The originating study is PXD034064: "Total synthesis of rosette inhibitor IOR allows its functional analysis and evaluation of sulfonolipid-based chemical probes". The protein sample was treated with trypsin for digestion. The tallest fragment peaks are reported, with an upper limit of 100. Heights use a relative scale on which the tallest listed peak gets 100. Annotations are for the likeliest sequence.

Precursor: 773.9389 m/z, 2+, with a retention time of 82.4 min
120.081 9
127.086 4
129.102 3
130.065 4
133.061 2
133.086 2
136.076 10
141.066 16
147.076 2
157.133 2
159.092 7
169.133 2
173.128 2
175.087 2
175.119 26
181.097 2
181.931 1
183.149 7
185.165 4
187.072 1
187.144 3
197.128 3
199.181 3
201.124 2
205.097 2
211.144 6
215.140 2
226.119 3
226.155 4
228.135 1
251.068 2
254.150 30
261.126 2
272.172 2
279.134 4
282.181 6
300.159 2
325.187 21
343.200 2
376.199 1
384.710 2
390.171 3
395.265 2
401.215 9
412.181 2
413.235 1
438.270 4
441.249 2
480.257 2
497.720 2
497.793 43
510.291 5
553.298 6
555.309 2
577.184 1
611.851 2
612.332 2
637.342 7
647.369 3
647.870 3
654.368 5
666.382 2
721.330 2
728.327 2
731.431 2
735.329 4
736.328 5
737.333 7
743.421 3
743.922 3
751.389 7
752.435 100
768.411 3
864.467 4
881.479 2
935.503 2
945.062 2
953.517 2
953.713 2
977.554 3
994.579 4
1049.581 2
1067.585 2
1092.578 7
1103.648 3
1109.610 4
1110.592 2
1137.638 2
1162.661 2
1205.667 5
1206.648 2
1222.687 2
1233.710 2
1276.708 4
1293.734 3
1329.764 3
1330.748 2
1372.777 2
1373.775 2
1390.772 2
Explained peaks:
| m/z | ion |
|---|---|
| 175.12 | y1 |
| 401.22 | y3 |
| 654.37 | y5 |
| 768.41 | y6 |
| 384.71 | y6++ |
| 441.25 | y7++ |
| 994.58 | y8 |
| 497.79 | y8++ |
| 1109.61 | y9 |
| 555.31 | y9++ |
| 1222.69 | y10 |
| 611.85 | y10++ |
| 1293.73 | y11 |
| 647.37 | y11++ |
| 141.07 | b1 |
| 254.15 | b2 |
| 325.19 | b3 |
| 438.27 | b4 |
| 553.30 | b5 |
| 666.38 | b6 |
| 637.34 | y5-NH3 |
| 751.39 | y6-NH3 |
| 376.20 | y6-NH3++ |
| 864.47 | y7-NH3 |
| 977.55 | y8-NH3 |
| 1092.58 | y9-NH3 |
| 1205.67 | y10-NH3 |
| 1276.71 | y11-NH3 |
| 226.16 | a2 |
| 228.14 | internal-LN |
| 480.26 | internal-PRPE |
| 647.87 | y11++ isotope |
Likeliest peptide: (+43.01)-PLAIDLLNPRPER (confidence 85%)
Elemental formula: C68H115N21O20; Theoretical neutral mass: 1545.8627 Da; Precursor error: +0.3 ppm; Cleavages seen: 10 of 12; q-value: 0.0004; Source protein: 40S ribosomal protein S27 (PTSG_08716, F2UKH2); Position in protein: 2-14; Precursor neutral mass: 1545.863 Da; Stretches of unproven order: P9-R10, P11-E12